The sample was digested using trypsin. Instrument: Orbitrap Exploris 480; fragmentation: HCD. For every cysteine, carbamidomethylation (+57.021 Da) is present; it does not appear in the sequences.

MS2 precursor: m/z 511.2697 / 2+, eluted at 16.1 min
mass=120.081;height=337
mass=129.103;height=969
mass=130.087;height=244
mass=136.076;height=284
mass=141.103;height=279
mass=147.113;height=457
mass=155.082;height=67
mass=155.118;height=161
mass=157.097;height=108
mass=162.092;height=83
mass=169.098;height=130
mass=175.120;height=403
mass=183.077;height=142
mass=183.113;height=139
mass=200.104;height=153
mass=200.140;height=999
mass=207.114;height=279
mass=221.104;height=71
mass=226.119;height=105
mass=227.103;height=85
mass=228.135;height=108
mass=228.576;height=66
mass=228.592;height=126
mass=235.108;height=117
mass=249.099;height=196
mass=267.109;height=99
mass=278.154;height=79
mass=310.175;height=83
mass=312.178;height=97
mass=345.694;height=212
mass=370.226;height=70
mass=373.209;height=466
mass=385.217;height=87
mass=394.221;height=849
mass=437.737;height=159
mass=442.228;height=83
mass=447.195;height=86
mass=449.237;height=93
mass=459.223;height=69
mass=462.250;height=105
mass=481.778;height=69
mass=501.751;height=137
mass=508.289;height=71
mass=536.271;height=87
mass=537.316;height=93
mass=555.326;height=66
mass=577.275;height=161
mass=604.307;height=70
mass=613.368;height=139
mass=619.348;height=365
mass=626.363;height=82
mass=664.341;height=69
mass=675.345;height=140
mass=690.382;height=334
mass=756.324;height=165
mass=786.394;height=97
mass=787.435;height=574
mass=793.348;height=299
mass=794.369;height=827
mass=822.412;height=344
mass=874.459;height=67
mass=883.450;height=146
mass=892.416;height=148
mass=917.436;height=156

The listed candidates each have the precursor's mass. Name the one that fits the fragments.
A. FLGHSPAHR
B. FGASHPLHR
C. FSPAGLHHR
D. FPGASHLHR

C, peptide FSPAGLHHR.

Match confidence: 99%
What each peak is:
ion	m/z
y7++	394.221
y7	787.435
y1	175.120
y5	619.348
imm F	120.081
y6	690.382
a2	207.114
y6++	345.694
y8++	437.737
b2	235.108
int(PAG)	226.119
y2	312.178
y3	449.237
y5++	310.175
y8	874.459